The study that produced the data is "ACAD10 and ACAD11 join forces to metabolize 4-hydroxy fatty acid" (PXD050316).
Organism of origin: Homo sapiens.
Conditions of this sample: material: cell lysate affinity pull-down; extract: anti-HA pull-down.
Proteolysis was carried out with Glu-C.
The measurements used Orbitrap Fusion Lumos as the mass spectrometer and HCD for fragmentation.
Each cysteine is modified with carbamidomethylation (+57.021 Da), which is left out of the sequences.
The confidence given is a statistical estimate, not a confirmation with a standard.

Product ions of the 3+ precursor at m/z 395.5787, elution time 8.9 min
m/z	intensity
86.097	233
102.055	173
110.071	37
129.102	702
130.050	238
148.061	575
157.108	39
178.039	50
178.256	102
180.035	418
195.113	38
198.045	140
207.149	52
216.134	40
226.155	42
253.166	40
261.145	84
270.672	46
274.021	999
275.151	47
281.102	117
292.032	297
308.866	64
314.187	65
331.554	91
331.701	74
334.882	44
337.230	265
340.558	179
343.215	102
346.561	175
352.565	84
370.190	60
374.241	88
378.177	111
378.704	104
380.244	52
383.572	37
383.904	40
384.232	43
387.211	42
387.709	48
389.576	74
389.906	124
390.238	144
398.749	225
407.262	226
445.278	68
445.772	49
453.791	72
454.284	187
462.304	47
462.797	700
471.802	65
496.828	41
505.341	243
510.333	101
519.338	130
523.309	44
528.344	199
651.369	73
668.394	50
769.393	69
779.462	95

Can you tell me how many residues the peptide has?
9 residues.

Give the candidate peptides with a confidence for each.
LRRNQKKLE [0.99]

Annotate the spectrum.
86.097	Imm-L/I
102.055	Imm-E
130.050	y1-H2O
148.061	y1
253.166	b2-NH3
261.145	y2
270.672	b4^2+
389.576	p-H2O^3+
389.906	p-NH3^3+
390.238	b6-NH3^2+
398.749	b6^2+
453.791	b7-H2O^2+
454.284	b7-NH3^2+
462.797	b7^2+
510.333	b8-H2O^2+
519.338	b8^2+
523.309	b4-NH3
651.369	b5-NH3
668.394	b5
779.462	b6-NH3

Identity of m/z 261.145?
Peak at m/z 261.145, assigned y2: the last 2 residues (LE), charge 1+.

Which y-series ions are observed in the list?
y1 and y2.

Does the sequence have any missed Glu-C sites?
None.